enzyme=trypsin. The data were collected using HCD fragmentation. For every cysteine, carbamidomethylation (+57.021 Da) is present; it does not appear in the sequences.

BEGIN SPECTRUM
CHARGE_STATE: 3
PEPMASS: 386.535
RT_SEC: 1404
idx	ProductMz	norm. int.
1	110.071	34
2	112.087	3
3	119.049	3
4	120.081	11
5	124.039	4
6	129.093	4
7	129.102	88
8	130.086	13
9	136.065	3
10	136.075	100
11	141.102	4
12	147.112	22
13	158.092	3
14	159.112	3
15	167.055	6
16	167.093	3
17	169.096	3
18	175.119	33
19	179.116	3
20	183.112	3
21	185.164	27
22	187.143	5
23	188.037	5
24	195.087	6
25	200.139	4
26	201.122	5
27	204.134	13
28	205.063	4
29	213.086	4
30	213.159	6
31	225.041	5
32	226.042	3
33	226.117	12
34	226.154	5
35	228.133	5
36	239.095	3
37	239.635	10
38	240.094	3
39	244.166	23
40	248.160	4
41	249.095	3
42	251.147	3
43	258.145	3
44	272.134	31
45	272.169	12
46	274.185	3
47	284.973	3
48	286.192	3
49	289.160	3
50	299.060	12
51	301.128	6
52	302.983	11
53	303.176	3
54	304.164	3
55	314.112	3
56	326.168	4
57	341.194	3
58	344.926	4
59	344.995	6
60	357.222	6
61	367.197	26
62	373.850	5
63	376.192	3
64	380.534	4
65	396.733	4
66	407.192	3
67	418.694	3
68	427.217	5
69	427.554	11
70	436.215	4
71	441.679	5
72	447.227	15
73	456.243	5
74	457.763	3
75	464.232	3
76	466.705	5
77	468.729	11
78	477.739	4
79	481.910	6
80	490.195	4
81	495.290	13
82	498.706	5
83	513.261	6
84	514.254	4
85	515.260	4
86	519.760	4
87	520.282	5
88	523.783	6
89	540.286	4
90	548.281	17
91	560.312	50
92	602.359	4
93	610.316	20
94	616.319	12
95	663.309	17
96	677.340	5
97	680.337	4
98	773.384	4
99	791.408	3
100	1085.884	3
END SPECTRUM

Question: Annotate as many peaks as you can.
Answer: 112.09 imm(R-NH3) | 129.10 y1-H2O | 130.09 y1-NH3 | 136.08 imm(Y) | 147.11 y1 | 204.13 y2 | 239.64 y4-NH3++ | 272.13 b2 | 357.22 a3 | 367.20 y3 | 380.53 p-H2O+++ | 407.19 internal-YDK | 468.73 b7-H2O++ | 477.74 b7++ | 495.29 y4 | 548.28 b4 | 610.32 y5 | 663.31 b5 | 773.38 y6 | 791.41 b6

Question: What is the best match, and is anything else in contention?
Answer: RDIYDKYGK
Estimated confidence: confident, 99%
Other candidates: none in contention

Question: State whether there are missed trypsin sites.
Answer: The enzyme failed to cut after R1 and K6, giving a count of 2.

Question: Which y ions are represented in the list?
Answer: y1, y2, y3, y4, y5 and y6.